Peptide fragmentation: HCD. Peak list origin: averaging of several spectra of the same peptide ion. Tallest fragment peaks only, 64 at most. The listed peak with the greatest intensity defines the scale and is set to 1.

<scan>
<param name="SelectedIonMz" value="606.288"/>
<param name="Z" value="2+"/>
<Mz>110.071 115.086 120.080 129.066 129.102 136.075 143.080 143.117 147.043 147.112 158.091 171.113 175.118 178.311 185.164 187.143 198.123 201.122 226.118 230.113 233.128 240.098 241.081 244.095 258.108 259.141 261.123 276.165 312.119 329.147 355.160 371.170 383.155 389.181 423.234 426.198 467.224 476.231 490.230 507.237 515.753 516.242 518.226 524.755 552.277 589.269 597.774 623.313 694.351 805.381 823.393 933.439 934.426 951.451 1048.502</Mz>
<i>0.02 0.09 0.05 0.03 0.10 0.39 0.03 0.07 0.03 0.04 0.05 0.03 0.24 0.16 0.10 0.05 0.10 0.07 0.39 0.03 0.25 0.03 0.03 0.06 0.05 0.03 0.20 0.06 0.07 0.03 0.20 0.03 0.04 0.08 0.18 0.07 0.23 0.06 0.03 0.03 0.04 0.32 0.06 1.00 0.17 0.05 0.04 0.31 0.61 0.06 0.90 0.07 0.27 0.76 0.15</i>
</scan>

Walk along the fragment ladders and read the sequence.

Precursor (2+) at m/z 606.288: neutral mass 1210.561 Da.

y ions read from the C-terminal end; the starting point is water plus a proton (19.018):
y1 175.118: +156.100 = R
y2 276.165: +101.047 = T
y3 423.234: +147.069 = F
y4 552.277: +129.043 = E
y5 623.313: +71.036 = A
y6 694.351: +71.038 = A
y7 823.393: +129.042 = E
y8 951.451: +128.058 = Q
y9 1048.502: +97.051 = P
Gap between the last y ion and the whole peptide (MH+): 163.07 = Y

We read the b series from the N-terminus, starting from a proton (1.007):
b2 261.123: +260.116 = possibly L/I + M(+15.99), or P + Y
b3 389.181: +128.058 = Q
b4 518.226: +129.045 = E

Match: YPQEAAEFTR, calculated mass 1210.562 Da.

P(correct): 99%
Fragment assignments:
mz,ion
524.755,y9 2+
823.393,y7
951.451,y8
694.351,y6
136.075,immonium Y
226.118,internal PQ
516.242,y9-NH3 2+
623.313,y5
934.426,y8-NH3
233.128,a2
175.118,y1
467.224,y8-H2O 2+
261.123,b2
355.160,internal PQE
423.234,y3
552.277,y4
1048.502,y9
198.123,internal PQ-CO
115.086,internal AA-CO
389.181,b3
426.198,internal PQEA
933.439,y8-H2O
805.381,y7-H2O
518.226,b4
276.165,y2
476.231,y8 2+
120.080,immonium F
258.108,internal QE
158.091,y1-NH3
515.753,y9-H2O 2+
597.774,p-NH3 2+
240.098,internal QE-H2O
259.141,y2-NH3
230.113,internal QE-CO
371.170,b3-H2O
490.230,a4
143.080,internal AA
329.147,internal QEA